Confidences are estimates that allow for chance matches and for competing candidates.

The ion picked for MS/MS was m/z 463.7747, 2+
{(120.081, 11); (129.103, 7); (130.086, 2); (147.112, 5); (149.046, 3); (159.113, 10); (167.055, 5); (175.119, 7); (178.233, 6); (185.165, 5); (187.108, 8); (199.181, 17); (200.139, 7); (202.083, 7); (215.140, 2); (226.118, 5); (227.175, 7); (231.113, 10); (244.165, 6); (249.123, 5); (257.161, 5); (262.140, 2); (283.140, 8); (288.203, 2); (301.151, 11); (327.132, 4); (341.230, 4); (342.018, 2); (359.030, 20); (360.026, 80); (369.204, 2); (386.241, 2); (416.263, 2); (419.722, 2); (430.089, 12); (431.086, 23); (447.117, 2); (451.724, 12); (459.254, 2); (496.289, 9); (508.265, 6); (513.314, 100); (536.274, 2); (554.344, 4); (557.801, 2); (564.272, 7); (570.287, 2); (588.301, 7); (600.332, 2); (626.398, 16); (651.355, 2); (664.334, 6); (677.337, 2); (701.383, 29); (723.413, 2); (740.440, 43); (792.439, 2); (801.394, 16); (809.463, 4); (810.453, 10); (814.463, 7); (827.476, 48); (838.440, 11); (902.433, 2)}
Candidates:
1. VSNLPQLR - 99%
PTMs: none; Chemical formula: C40H71N13O12; Source protein: G2/mitotic-specific cyclin-B1 (LOC113496715, A0A7E5VU40); Protein's organism: Trichoplusia ni
What each peak is:
mz,ion
159.113,a2
175.119,y1
187.108,b2
202.083,internal SN
226.118,internal PQ
257.161,y4++
283.140,b3-H2O
288.203,y2
301.151,b3
416.263,y3
496.289,y4-NH3
513.314,y4
626.398,y5
723.413,y6-NH3
740.440,y6
809.463,y7-H2O
810.453,y7-NH3
827.476,y7

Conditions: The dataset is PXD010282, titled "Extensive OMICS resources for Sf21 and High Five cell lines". Species listed for the study: Spodoptera frugiperda and Trichoplusia ni. The sample: strain: High Five; material: cells; extract: tryptic peptides, high pH reversed-phase prefractionated; method: MaxQuant Andromeda peak list, HCD FTMS. Protein cleavage by trypsin. The software merged each recognised isotope cluster into one peak at charge 1.